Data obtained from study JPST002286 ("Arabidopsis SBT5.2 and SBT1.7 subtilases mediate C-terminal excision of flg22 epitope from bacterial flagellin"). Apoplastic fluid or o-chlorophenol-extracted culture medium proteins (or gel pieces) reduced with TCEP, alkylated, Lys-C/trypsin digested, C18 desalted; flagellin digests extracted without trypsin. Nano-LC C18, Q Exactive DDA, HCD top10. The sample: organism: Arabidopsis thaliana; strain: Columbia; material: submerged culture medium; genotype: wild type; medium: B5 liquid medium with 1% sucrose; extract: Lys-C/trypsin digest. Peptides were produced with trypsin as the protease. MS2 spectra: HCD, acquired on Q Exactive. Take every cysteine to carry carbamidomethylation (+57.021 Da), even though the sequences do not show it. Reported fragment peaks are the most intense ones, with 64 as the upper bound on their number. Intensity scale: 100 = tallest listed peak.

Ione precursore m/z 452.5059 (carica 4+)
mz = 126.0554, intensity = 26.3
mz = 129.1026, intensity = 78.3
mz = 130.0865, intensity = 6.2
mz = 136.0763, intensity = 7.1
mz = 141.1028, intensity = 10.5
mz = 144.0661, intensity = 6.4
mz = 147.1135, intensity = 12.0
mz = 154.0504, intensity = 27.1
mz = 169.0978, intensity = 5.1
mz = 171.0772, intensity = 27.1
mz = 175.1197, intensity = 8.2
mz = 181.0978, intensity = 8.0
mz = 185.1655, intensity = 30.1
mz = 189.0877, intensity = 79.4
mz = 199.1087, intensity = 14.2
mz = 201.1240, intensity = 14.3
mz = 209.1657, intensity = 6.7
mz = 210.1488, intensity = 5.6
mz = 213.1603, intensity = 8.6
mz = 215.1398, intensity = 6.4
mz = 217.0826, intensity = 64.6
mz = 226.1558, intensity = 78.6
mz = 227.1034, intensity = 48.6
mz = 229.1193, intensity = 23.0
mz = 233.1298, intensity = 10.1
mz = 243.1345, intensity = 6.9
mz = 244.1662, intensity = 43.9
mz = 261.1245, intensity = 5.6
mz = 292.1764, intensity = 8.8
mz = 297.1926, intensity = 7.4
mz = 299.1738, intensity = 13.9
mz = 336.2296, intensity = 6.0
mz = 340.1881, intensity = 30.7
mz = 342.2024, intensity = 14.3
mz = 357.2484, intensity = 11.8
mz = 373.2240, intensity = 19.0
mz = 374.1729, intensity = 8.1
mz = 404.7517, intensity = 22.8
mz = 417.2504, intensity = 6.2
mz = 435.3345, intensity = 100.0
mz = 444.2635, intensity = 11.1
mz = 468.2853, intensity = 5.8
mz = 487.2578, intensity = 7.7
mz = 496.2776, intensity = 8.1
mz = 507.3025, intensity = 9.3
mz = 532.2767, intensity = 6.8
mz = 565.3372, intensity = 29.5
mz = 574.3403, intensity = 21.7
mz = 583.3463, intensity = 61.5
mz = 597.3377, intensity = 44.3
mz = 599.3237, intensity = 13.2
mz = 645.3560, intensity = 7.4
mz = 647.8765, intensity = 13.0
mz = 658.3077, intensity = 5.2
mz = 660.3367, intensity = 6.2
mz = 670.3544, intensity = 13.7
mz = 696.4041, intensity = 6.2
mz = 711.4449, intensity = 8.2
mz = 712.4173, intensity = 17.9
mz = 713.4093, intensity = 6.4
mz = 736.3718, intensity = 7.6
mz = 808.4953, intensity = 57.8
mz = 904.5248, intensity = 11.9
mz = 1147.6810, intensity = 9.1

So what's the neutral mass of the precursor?
The m/z less the proton mass (1.00728), all multiplied by 4, is 1805.994 Da.

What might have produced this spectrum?
#1 SEAPKFPEIPKPELPK, probability 99%

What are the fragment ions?
| m/z | ion |
|---|---|
| 147.1135 | y1 |
| 244.1662 | y2 |
| 357.2484 | y3 |
| 583.3463 | y5 |
| 292.1764 | y5^2 |
| 711.4449 | y6 |
| 808.4953 | y7 |
| 404.7517 | y7^2 |
| 1147.6810 | y10 |
| 574.3403 | y10^2 |
| 647.8765 | y11^2 |
| 507.3025 | y13^3 |
| 217.0826 | b2 |
| 660.3367 | b6 |
| 129.1026 | y1-H2O |
| 130.0865 | y1-NH3 |
| 226.1558 | y2-H2O |
| 468.2853 | y4-H2O |
| 565.3372 | y5-H2O |
| 189.0877 | a2 |
| 297.1926 | internal APK |
| 340.1881 | internal PEI |
| 373.2240 | internal PKF |
| 374.1729 | internal FPE |
| 444.2635 | internal APKF |
| 487.2578 | internal FPEI |
| 599.3237 | internal PKFPE |

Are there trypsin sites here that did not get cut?
The chain stayed uncut after K5, which makes 1.

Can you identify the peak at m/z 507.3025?
The identity of the m/z 507.3025 peak is y13^3: the last 13 residues (PKFPEIPKPELPK), charge 3+.

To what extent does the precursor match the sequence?
m/z calculated: 452.5055. Resulting error: +1.0 ppm.